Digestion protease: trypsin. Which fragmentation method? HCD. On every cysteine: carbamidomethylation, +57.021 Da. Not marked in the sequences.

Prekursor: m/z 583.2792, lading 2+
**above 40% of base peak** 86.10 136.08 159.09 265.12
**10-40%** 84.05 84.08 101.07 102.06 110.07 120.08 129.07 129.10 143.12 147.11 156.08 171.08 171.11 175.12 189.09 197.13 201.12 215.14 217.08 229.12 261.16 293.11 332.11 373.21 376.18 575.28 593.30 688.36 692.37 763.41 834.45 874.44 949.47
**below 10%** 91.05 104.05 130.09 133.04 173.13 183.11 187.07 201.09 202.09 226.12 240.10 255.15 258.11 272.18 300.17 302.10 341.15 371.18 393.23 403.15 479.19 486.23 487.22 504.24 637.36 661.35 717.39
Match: TDDAAVAEAFR
Match confidence: 99%
Formula: C49H76N14O19
Precursor mass error: +2.3 ppm
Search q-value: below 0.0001
Residues whose order the peaks leave open: T1-D2, A7-E8, A9-F10
Fragment assignments:
imm E-H2O	84.05
imm E	102.06
imm F	120.08
y1+	175.12
a2+	189.09
b2+	217.08
DAA internal	258.11
DDA internal	302.10
b3+	332.11
y3+	393.23
b4+	403.15
y5+	593.30
y6+	692.37
y7+	763.41
y8+	834.45
y9+	949.47